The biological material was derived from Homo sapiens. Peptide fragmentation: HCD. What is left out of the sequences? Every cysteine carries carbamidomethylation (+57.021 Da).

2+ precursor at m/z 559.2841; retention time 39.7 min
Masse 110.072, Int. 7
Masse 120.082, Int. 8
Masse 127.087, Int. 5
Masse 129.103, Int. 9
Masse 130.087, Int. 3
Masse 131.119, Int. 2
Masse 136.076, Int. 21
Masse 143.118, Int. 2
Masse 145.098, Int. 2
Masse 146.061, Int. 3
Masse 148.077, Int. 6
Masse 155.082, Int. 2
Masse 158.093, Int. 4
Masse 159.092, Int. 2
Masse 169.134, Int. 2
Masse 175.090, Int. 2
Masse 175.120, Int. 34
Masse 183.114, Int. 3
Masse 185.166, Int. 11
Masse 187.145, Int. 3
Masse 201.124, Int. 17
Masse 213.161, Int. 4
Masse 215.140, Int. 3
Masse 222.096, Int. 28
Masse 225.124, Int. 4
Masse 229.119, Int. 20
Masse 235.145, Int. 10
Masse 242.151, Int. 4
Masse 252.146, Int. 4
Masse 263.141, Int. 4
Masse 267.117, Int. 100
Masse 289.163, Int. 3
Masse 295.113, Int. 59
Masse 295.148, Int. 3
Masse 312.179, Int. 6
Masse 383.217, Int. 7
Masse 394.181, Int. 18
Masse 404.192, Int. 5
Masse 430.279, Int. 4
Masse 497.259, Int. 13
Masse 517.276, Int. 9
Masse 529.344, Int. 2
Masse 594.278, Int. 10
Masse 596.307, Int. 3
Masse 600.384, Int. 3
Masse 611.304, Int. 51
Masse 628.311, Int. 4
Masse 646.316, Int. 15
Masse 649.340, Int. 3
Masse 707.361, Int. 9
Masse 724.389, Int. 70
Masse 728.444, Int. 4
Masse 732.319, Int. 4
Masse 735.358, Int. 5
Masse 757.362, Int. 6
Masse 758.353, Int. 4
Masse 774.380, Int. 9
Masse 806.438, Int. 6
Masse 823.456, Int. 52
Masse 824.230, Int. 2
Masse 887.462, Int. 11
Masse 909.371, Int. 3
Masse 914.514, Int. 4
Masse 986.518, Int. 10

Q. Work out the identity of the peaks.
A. y1 +R (175.120), y2 +H (312.179), y3 +A (383.217), y4 +N (497.259), y5 +N (611.304), y6 +I (724.389), y7 +V (823.456), y8 +Y (986.518), b2 +MY (295.113), b3 +V (394.181), b6 +INN (735.358), y1-NH3 (158.093), y5-NH3 (594.278), y6-NH3 (707.361), y7-NH3 (806.438), a2 (267.117), internal VI-CO (185.166), internal VI (213.161), internal YV-CO (235.145), internal YV (263.141), imm. H (110.072), imm. Y (136.076)

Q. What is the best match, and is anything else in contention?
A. MYVINNAHR
Certainty: 99%